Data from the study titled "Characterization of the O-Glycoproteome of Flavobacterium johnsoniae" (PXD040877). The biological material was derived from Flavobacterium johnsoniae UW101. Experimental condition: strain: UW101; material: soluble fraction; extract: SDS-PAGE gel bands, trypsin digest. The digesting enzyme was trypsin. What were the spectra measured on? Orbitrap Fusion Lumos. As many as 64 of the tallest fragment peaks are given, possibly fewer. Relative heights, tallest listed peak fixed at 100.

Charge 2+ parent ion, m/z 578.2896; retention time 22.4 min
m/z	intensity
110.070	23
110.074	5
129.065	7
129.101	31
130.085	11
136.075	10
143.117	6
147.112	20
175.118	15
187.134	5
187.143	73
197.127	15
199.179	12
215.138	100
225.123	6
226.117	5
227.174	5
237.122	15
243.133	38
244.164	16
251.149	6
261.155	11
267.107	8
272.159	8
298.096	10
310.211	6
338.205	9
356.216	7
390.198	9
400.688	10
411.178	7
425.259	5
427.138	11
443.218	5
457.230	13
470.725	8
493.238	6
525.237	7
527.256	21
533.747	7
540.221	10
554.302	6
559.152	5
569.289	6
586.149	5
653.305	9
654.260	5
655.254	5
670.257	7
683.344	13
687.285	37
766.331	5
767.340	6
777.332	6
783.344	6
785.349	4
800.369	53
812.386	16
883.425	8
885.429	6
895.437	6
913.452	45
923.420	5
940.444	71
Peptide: EIILC[Carbamidomethyl]HENK
Chance of being right: 99%
Precursor mass error: -9.3 ppm
Explained intensity: 57%
Protein: Lon protease (lon, A5FG89)
Protein's organism: Flavobacterium johnsoniae
Precursor neutral mass: 1154.565 Da
Residues the ladder does not order: E1-I2
Fragment annotation:
110.070	23	imm(H)
110.074	5	?
129.065	7	?
129.101	31	y_1-H2O
130.085	11	y_1-NH3
136.075	10	?
143.117	6	?
147.112	20	y_1
175.118	15	?
187.134	5	?
187.143	73	?
197.127	15	?
199.179	12	int(II-CO)
215.138	100	a_2
225.123	6	b_2-H2O
226.117	5	?
227.174	5	int(II)
237.122	15	?
243.133	38	b_2
244.164	16	?
251.149	6	?
261.155	11	y_2
267.107	8	int(HE)
272.159	8	?
298.096	10	int(C[Carbamidomethyl]H)
310.211	6	?
338.205	9	b_3-H2O
356.216	7	b_3
390.198	9	y_3
400.688	10	y_6++
411.178	7	int(LC[Carbamidomethyl]H)
425.259	5	?
427.138	11	int(C[Carbamidomethyl]HE)
443.218	5	?
457.230	13	y_7++
470.725	8	?
493.238	6	?
525.237	7	?
527.256	21	y_4
533.747	7	?
540.221	10	int(LC[Carbamidomethyl]HE)
554.302	6	?
559.152	5	?
569.289	6	parent-H2O++
586.149	5	?
653.305	9	?
654.260	5	?
655.254	5	?
670.257	7	y_5-NH3
683.344	13	?
687.285	37	y_5
766.331	5	?
767.340	6	?
777.332	6	?
783.344	6	y_6-NH3
785.349	4	?
800.369	53	y_6
812.386	16	?
883.425	8	?
885.429	6	?
895.437	6	b_7
913.452	45	y_7
923.420	5	?
940.444	71	?
Apparently also in the isolation window: TLGAEEEHLR (2+, m/z 577.79): y_1 175.118, b_3 272.159, y_3 425.259, y_4 554.302, y_5 683.344, y_6 812.386, y_7 883.425, y_8 940.444